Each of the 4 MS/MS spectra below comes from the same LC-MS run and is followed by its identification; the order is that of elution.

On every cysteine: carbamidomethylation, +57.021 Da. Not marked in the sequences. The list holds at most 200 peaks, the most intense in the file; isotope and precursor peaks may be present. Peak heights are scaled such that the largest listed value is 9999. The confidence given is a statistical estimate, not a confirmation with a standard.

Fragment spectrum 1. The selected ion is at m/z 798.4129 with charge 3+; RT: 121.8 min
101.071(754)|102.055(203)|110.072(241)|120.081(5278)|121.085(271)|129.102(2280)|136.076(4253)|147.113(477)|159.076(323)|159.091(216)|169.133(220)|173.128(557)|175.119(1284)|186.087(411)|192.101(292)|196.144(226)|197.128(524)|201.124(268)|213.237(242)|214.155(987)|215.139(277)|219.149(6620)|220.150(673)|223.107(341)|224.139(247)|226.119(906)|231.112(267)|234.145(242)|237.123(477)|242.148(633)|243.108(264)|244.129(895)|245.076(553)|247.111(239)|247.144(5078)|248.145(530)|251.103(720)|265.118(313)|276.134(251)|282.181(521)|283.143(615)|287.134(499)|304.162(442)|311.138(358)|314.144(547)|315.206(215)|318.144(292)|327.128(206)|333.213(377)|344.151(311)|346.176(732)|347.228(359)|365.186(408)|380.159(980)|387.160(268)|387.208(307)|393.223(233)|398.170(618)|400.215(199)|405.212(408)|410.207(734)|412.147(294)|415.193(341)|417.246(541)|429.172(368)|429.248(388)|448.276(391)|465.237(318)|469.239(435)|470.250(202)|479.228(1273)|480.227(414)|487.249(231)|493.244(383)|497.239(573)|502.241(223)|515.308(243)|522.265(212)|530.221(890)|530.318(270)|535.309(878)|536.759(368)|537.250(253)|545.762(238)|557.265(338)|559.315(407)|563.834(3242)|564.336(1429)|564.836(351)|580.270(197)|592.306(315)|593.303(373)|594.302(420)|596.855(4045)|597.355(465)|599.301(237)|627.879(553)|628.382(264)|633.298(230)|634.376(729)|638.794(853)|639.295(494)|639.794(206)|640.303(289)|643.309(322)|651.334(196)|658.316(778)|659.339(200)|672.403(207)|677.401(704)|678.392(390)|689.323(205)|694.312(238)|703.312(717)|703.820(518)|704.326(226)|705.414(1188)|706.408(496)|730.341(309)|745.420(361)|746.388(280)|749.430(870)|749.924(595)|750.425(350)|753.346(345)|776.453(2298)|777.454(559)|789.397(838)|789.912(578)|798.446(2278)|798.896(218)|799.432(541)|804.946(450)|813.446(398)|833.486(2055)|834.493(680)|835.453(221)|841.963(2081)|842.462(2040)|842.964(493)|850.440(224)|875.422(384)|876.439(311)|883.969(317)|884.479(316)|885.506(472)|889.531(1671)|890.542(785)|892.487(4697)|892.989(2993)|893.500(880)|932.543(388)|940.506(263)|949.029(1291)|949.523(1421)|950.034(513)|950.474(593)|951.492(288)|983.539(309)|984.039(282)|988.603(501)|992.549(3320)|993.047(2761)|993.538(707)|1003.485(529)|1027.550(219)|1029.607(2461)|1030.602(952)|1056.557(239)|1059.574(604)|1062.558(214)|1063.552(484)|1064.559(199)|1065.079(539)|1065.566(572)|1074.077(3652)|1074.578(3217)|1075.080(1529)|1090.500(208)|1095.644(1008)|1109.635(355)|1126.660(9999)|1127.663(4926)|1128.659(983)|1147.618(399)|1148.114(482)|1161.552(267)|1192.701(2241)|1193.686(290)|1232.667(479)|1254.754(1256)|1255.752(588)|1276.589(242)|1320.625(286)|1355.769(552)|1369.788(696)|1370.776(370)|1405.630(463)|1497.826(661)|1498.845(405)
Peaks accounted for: imm. Q 101.07 | imm. E 102.06 | y1-H2O 129.10 | y1 147.11 | y3 347.23 | b6-NH3++ 365.19 | y4 448.28 | b8-H2O++ 493.24 | b8++ 502.24 | y5 535.31 | b9-H2O++ 536.76 | b9-NH3++ 537.25 | b9++ 545.76 | y6 634.38 | b11++ 638.79 | b11++ 13C 639.30 | b11++ 13C2 639.79 | b12-H2O++ 694.31 | b12++ 703.31 | b12++ 13C 703.82 | b12++ 13C2 704.33 | y7 705.41 | b6 746.39 | y8 776.45 | y8 13C 777.45 | b7 875.42 | y9 889.53 | y9 13C 890.54 | y10 988.60 | b8 1003.49 | b10 1161.55 | y12 1232.67 | b11 1276.59 | b12 1405.63
Call: LLRM(+15.99)ESEQSADEVLAAVSTSLK [good, 90%]
Bond coverage: 15 of 21
Organism: Mus musculus
Likely interfering peptide: VFYSITGQGADKPPVGVFIIER, charge 3, m/z 798.43; its peaks: y1 175.12 | b2 247.14 | y2 304.16 | b3 410.21 | y3 417.25 | b4 497.24 | y5 677.40 | y7 833.49 | y9 1029.61 | y10 1126.66 | y11 1254.75 | y12 1369.79

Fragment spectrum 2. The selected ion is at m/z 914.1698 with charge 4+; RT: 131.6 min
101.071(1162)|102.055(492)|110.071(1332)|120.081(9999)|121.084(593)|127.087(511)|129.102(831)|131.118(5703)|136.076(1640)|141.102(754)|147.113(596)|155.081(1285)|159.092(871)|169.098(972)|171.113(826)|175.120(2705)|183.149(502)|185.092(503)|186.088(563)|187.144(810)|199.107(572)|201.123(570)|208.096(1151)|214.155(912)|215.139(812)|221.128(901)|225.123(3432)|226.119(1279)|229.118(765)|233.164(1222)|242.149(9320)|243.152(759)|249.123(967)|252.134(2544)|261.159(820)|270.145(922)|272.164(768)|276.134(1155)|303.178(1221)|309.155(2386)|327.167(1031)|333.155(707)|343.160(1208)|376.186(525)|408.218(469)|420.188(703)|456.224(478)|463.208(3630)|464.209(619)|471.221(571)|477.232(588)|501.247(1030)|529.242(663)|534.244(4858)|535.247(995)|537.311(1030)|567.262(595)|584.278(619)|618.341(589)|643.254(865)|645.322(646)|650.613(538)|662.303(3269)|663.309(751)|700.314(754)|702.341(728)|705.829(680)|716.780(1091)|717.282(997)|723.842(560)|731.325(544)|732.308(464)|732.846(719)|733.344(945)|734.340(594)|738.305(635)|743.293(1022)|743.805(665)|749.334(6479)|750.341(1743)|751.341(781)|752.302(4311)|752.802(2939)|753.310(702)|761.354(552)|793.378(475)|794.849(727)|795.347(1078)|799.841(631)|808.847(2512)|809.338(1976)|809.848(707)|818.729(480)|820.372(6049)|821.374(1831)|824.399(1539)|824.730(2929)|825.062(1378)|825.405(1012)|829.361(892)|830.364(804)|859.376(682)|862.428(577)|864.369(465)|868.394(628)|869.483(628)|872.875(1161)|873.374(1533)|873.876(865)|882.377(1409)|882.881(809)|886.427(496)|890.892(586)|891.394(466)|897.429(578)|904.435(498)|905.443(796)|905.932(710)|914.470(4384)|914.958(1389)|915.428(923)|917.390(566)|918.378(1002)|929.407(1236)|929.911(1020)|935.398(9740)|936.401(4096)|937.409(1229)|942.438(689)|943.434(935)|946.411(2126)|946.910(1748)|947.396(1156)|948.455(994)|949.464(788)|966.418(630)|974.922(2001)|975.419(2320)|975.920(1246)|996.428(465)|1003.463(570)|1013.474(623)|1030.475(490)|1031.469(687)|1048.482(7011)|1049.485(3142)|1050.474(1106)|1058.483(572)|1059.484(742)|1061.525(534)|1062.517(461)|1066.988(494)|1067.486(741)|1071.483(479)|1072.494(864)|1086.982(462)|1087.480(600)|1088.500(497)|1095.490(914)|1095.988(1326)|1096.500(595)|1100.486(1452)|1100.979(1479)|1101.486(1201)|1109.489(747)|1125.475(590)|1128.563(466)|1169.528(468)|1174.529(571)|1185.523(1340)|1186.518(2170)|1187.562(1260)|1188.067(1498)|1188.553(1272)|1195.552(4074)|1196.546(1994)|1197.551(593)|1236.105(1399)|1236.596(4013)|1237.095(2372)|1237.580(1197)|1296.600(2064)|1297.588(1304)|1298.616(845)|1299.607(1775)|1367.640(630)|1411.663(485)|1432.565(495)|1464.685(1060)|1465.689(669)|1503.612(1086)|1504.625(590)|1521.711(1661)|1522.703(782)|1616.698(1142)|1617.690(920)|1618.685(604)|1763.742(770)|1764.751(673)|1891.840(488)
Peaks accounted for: imm. Q 101.07 | imm. E 102.06 | imm. H 110.07 | imm. F 120.08 | imm. F 13C 121.08 | internal-GP-CO 127.09 | internal-PA-CO 141.10 | internal-GP 155.08 | internal-PA 169.10 | internal-PT-CO 171.11 | y1 175.12 | internal-QG 186.09 | internal-PT 199.11 | a2 214.16 | internal-TF-CO 221.13 | b2-NH3 225.12 | internal-QP 226.12 | internal-LF-CO 233.16 | b2 242.15 | b2 13C 243.15 | internal-TF 249.12 | internal-PAT-H2O 252.13 | internal-LF 261.16 | internal-PAT 270.15 | internal-FQ 276.13 | y2 303.18 | internal-QPT-H2O 309.16 | internal-QPT 327.17 | internal-FQG 333.16 | internal-FLD 376.19 | y3 463.21 | y3 13C 464.21 | internal-PTGSQ 471.22 | internal-TFLD 477.23 | y4 534.24 | y4 13C 535.25 | internal-PATFLD 645.32 | y5 662.30 | y5 13C 663.31 | y13-H2O++ 723.84 | y6-H2O 731.33 | y6-NH3 732.31 | y13++ 732.85 | y13++ 13C 733.34 | y6 749.33 | y6 13C 750.34 | y6 13C2 751.34 | y14++ 761.35 | y7 820.37 | y7 13C 821.37 | b15++ 872.88 | b15++ 13C 873.37 | b15++ 13C2 873.88 | y8-H2O 917.39 | y8-NH3 918.38 | b16++ 929.41 | b16++ 13C 929.91 | y8 935.40 | y8 13C 936.40 | y8 13C2 937.41 | y9-H2O 1030.48 | y9 1048.48 | y9 13C 1049.49 | b18++ 1066.99 | b18++ 13C 1067.49 | b19-NH3++ 1086.98 | b19-NH3++ 13C 1087.48 | b19++ 1095.49 | b19++ 13C 1095.99 | y10 1195.55 | y10 13C 1196.55 | y10 13C2 1197.55 | y11 1296.60 | y12 1367.64 | y13 1464.69 | y13 13C 1465.69 | y14 1521.71 | y14 13C 1522.70
Call: LQPTGSQCVEHECFALFQGPATFLDASQACQR [firm, 99%]
Bond coverage: 17 of 31
Likely interfering peptide: LDNWLNELETYCTR, charge 2, m/z 913.92; its peaks: b2 229.12 | b3 343.16 | b4 529.24 | y7 942.44 | y8 1071.48 | y9 1185.52

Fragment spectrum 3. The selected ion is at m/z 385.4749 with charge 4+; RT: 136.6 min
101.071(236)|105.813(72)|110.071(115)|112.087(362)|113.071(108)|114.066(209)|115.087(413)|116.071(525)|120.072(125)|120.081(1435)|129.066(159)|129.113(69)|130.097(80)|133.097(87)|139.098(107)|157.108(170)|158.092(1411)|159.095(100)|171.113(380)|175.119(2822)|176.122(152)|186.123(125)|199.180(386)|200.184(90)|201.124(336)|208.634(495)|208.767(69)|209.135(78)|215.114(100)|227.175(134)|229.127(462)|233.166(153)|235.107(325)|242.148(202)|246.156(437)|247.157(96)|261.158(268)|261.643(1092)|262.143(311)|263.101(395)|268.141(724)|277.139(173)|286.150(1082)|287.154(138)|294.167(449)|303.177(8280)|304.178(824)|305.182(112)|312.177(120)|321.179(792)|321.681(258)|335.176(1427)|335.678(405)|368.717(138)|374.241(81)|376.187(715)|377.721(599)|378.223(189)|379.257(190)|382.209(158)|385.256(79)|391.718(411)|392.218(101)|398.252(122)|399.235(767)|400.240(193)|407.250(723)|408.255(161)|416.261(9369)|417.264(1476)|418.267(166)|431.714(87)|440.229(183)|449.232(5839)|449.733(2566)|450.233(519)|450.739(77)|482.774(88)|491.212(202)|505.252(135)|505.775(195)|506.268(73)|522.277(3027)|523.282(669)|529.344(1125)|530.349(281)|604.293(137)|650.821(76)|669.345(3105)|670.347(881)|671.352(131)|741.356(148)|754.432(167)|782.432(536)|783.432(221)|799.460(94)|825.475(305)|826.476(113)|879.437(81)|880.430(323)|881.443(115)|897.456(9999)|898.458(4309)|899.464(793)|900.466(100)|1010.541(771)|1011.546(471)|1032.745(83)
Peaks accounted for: internal-GA-CO 101.07 | imm. H 110.07 | imm. R-NH3 112.09 | imm. F 120.08 | internal-GA 129.07 | a1 129.11 | y1-H2O 157.11 | y1-NH3 158.09 | y1-NH3 13C 159.10 | internal-LG 171.11 | y1 175.12 | y1 13C 176.12 | internal-IL-CO 199.18 | internal-IL-CO 13C 200.18 | y4++ 208.63 | y4++ 13C 209.14 | internal-IL 227.18 | y2-NH3 229.13 | internal-FL-CO 233.17 | internal-DF-CO 235.11 | internal-LGA 242.15 | y2 246.16 | y2 13C 247.16 | internal-FL 261.16 | b4++ 261.64 | b4++ 13C 262.14 | internal-DF 263.10 | b2-NH3 277.14 | y3-NH3 286.15 | y3-NH3 13C 287.15 | b2 294.17 | y3 303.18 | y3 13C 304.18 | y3 13C2 305.18 | b5++ 335.18 | b5++ 13C 335.68 | internal-LDF 376.19 | a3 379.26 | b6++ 391.72 | b6++ 13C 392.22 | y4-H2O 398.25 | y4-NH3 399.24 | y4-NH3 13C 400.24 | b3 407.25 | b3 13C 408.26 | y4 416.26 | y4 13C 417.26 | y4 13C2 418.27 | b7-H2O++ 440.23 | b7++ 449.23 | b7++ 13C 449.73 | b7++ 13C2 450.23 | b7++ 13C3 450.74 | internal-DFLD 491.21 | b4-NH3 505.25 | b8++ 505.78 | b4 522.28 | b4 13C 523.28 | y5 529.34 | y5 13C 530.35 | b5 669.35 | b5 13C 670.35 | b5 13C2 671.35 | a6 754.43 | b6 782.43 | b6 13C 783.43 | b7-H2O 879.44 | b7-NH3 880.43 | b7 897.46 | b7 13C 898.46 | b7 13C2 899.46 | b7 13C3 900.47 | b8 1010.54 | b8 13C 1011.55
Call: RHLDFLDILLGAR [firm, 99%]
Bond coverage: 11 of 12
Organism: Mus musculus

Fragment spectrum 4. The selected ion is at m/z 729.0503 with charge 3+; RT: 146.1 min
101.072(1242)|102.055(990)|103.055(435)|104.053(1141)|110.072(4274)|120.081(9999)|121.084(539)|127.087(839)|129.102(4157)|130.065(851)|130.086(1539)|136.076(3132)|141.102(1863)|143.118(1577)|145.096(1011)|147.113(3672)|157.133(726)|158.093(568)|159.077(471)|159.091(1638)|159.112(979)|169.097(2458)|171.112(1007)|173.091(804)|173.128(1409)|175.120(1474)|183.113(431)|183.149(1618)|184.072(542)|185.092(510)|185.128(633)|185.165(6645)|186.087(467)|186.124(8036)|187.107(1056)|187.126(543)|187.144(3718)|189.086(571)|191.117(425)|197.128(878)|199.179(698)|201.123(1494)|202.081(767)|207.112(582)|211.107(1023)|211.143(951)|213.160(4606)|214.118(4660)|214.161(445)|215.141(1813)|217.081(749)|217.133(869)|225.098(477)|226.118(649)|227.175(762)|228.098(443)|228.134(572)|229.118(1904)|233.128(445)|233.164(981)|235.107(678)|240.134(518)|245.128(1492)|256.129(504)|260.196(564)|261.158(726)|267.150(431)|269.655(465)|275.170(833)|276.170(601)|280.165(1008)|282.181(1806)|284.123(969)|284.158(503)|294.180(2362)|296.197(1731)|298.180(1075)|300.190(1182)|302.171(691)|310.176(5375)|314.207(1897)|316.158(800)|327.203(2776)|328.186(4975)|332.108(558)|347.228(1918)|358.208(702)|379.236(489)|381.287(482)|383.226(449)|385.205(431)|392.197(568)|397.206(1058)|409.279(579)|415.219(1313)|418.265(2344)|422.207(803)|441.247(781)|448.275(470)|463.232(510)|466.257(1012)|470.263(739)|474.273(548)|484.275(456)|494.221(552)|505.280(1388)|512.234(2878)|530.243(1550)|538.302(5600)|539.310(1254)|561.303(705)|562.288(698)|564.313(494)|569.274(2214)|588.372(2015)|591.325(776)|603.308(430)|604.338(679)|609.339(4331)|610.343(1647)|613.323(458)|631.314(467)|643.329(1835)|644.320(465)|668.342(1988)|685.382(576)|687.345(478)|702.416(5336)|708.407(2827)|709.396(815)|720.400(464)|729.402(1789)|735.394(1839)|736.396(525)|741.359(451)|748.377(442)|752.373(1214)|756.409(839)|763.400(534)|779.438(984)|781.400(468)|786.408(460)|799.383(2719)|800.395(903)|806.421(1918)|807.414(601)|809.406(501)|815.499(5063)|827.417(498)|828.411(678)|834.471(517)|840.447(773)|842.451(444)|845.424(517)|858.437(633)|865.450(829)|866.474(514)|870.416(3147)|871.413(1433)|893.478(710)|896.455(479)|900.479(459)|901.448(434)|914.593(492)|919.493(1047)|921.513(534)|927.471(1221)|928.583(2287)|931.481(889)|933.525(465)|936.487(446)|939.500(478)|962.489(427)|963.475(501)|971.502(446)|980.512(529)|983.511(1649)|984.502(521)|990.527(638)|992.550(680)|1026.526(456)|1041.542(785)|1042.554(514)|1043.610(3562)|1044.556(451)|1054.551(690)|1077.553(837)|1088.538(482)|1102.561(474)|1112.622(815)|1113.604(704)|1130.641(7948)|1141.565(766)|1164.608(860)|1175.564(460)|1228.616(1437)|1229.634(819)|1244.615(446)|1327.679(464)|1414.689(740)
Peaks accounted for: imm. M 104.05 | imm. F 120.08 | imm. F 13C 121.08 | y1-H2O 129.10 | y1-NH3 130.09 | y1 147.11 | a2 186.12 | a2 13C 187.13 | y2-NH3 201.12 | b2 214.12 | y3 275.17 | internal-ISV-H2O 282.18 | internal-ISV 300.19 | b3-NH3 310.18 | b3 327.20 | y4-CH4SO 358.21 | internal-SPIS 385.21 | y4 422.21 | b4 474.27 | internal-PISVS 484.28 | b5 561.30 | y11-H2O++ 562.29 | y5 569.27 | y6 668.34 | y7 799.38 | y8-CH4SO 806.42 | y8 870.42 | y8 13C 871.41 | y9 983.51 | y10 1054.55 | b11-H2O 1113.60 | y11 1141.57 | y12-CH4SO 1164.61 | y12 1228.62 | y13 1327.68 | y14 1414.69
Call: NVLFSPISVSSALAMVFM(+15.99)GAK [firm, 99%]
Bond coverage: 17 of 20
Organism: Mus musculus

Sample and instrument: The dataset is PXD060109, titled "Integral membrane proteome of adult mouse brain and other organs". Sample organism: Mus musculus. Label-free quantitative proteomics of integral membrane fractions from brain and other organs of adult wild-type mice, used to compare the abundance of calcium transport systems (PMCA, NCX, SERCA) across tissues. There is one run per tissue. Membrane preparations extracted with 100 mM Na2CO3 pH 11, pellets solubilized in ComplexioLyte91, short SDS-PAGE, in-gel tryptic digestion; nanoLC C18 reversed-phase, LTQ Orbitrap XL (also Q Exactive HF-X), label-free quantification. The sample: genotype: wild type; material: lung; extract: integral membrane fraction (carbonate-extracted); time: adult. Protease for the digest: trypsin.